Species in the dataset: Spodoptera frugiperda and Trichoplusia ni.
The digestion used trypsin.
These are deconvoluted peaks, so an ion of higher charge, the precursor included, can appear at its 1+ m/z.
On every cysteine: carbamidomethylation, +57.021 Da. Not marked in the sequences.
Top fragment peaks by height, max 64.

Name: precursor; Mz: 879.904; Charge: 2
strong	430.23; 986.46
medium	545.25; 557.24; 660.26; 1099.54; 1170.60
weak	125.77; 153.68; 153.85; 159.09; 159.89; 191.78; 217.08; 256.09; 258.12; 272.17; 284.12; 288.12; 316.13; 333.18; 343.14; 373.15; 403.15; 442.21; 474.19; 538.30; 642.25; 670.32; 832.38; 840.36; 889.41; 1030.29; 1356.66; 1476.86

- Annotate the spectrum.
  333.18,y3
430.23,y4
832.38,y8
889.41,y9
986.46,y10
1099.54,y11
1170.60,y12
1356.66,y13
217.08,b2
403.15,b4
660.26,b6
670.32,y13-NH3²⁺
256.09,b3-H2O
642.25,b6-H2O
258.12,int. WA
284.12,int. PGE
288.12,int. TGE
316.13,int. EW
343.14,int. PGGM
373.15,int. GEW
557.24,int. PGGMVD
159.09,immonium W

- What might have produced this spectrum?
  DTGEWALPGGMVDPGEK (secure)